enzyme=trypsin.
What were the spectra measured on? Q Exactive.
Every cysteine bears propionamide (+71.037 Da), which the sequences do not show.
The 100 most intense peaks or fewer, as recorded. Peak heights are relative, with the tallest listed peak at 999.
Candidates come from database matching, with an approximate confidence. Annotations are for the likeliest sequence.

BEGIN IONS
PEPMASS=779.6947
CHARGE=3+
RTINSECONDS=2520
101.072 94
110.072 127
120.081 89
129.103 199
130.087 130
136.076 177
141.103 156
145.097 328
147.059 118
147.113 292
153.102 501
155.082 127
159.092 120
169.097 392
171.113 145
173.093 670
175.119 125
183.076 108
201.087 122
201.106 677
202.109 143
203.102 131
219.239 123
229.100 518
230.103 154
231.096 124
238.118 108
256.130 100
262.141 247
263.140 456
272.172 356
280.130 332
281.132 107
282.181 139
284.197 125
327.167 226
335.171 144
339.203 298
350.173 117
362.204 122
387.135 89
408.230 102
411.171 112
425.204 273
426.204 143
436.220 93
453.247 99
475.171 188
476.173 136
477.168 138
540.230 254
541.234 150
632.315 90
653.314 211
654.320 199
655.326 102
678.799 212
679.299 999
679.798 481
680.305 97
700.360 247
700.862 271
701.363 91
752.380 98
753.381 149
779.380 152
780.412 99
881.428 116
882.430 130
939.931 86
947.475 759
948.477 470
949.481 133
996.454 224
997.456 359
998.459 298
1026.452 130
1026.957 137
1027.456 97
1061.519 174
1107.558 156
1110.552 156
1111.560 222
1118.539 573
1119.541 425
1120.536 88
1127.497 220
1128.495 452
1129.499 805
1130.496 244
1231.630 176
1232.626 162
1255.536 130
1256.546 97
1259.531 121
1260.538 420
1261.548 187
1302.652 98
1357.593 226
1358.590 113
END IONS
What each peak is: 147.113 y_1, 362.204 y_3, 1255.536 y_9, 1026.452 y_16^2, 173.093 b_2, 129.103 y_1-H2O, 130.087 y_1-NH3, 155.082 b_2-H2O, 145.097 a_2, 101.072 Q immonium, 110.072 H immonium, 136.076 Y immonium, 159.092 W immonium, 1026.957 y_16^2 iso1, 1027.456 y_16^2 iso2, 1256.546 y_9 iso1
Putative IDs:
1) TAICGTDVHIYNWDEWSQK, probability 90%
Modifications: only the fixed ones
Formula: C104H149N27O33S
Monoisotopic mass: 2336.0532 Da
Explained intensity: 13%
Bond coverage: 5 of 18
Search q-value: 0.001
Neutral mass: 2336.062 Da
Stretches of unproven order: T1-A2, C4-I10, Y11-W16, S17-Q18
Likely also present: EAPMMDEVLDYDK, charge 2, m/z 778.34; its peaks: 201.087 b_2, 262.141 y_2, 425.204 y_3, 540.230 y_4, 653.314 y_5, 752.380 y_6, 881.428 y_7, 996.454 y_8, 1127.497 y_9